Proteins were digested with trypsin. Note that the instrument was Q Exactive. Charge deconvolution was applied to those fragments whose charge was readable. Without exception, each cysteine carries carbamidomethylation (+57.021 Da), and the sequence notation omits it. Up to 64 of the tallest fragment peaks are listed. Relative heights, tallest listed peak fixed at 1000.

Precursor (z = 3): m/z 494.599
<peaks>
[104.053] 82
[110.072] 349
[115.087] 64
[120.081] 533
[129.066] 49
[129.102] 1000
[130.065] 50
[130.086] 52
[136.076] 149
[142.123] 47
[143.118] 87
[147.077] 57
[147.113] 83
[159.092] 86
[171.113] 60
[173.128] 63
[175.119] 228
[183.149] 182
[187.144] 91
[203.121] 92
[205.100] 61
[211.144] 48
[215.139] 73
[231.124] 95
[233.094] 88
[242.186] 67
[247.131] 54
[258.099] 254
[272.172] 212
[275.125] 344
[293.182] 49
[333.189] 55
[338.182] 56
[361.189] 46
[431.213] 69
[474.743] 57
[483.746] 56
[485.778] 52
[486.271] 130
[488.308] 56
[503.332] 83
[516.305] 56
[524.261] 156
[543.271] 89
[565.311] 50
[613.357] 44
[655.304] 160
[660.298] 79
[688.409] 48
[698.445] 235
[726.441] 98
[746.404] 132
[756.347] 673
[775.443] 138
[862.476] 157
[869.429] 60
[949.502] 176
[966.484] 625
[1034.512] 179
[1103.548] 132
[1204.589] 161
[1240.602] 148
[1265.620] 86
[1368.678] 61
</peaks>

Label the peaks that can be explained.
175.119  y(1)
338.182  y(2)
524.261  y(3)
655.304  y(4)
756.347  y(5)
869.429  y(6)
966.484  y(7)
483.746  y(7)++
1103.548  y(8)
1240.602  y(9)
242.186  b(2)
516.305  b(4)
613.357  b(5)
726.441  b(6)
474.743  y(7)-H2O++
543.271  y(8)-H2O++
488.308  a(4)
698.445  a(6)
104.053  imm(M)
110.072  imm(H)
136.076  imm(Y)
159.092  imm(W)

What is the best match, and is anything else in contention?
{"LKHHPITMWYR": 0.99}

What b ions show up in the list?
b2, b4, b5 and b6.

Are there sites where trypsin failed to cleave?
The number of missed sites is 1: after K2.

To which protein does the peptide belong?
NADH:ubiquinone oxidoreductase-like 20kDa subunit domain-containing protein (NEMVEDRAFT_v1g220626, A7T0V9), residues 122 to 132.

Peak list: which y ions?
y1, y2, y3, y4, y5, y6, y7, y8 and y9.